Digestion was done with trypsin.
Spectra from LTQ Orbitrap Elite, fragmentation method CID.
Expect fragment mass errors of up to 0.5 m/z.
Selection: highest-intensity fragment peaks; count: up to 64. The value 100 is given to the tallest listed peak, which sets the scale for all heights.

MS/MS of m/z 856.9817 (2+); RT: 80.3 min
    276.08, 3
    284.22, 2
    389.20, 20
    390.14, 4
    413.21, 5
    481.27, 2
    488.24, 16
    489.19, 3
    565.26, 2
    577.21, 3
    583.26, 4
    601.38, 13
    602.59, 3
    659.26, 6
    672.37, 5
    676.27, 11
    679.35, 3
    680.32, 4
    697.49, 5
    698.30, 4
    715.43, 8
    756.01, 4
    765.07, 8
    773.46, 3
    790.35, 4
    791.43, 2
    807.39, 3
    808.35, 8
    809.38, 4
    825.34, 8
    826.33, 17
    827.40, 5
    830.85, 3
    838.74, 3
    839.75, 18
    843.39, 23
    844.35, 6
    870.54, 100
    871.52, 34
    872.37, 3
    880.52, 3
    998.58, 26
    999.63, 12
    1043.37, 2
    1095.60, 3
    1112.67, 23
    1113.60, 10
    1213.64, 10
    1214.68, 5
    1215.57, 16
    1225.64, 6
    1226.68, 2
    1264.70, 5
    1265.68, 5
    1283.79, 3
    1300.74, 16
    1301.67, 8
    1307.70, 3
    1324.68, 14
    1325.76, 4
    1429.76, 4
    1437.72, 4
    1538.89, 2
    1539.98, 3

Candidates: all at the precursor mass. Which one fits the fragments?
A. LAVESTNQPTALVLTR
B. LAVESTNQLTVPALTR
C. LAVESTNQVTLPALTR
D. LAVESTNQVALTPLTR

Final answer: A, LAVESTNQPTALVLTR. Matched fragment ions of the b and y series: 21 for A, 17 for B, 18 for C and 17 for D.

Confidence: 99%
Peaks accounted for: y8 = 870.54 | y8 M+1 = 871.52 | y9 = 998.58 | b8 = 843.39 | y10 = 1112.67 | y3 = 389.20 | b8-NH3 = 826.33 | y12 = 1300.74 | y4 = 488.24 | b13 = 1324.68 | y5 or b6 = 601.38 | y9 M+1 = 999.63 | y10 M+1 = 1113.60 | y11 = 1213.64 | y14^2 = 765.07 | y12 M+1 = 1301.67 | b8-H2O = 825.34 | b8 M+1 = 844.35 | b12 = 1225.64 | b4 = 413.21 | y11 M+1 = 1214.68 | y6 = 672.37 | b8-NH3 M+1 = 827.40 | y13 = 1429.76 | b13 M+1 = 1325.76 | b14 = 1437.72 | y3 M+1 = 390.14 | b6-H2O = 583.26 | y7 = 773.46 | y2 = 276.08 | b13-NH3 = 1307.70 | y4 M+1 = 489.19 | b15 M+1 = 1539.98 | b15 = 1538.89 | b12 M+1 = 1226.68 | b3 = 284.22